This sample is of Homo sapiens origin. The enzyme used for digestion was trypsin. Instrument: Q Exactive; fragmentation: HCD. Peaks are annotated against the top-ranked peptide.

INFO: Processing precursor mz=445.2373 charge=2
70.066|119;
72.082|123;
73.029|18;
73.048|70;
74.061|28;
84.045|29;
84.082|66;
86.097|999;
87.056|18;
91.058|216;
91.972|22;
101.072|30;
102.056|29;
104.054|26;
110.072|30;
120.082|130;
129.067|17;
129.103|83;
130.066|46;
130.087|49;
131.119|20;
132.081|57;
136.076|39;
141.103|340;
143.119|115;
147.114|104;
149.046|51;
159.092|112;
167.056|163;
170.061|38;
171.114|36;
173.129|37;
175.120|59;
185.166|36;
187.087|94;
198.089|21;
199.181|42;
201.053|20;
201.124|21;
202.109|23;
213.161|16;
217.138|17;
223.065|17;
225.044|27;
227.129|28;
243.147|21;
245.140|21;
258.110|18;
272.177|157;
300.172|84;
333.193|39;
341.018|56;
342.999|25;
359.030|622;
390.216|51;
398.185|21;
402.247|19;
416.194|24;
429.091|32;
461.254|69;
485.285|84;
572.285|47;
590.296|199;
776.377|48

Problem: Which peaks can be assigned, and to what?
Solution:
y1: 147.114
y2: 333.193
y3: 390.216
y4: 461.254
y5: 590.296
y6: 776.377
b2: 300.172
y1-H2O: 129.103
y1-NH3: 130.087
y5-H2O: 572.285
a2: 272.177
int(EAG): 258.110
Imm-E-H2O: 84.045
Imm-K-NH3: 84.082
Imm-L/I: 86.097
Imm-E: 102.056
Imm-W: 159.092

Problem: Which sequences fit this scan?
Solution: LWEAGWK, 0.99

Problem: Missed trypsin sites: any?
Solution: None were missed.

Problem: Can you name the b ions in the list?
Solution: b2.

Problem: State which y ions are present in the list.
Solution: y1, y2, y3, y4, y5 and y6.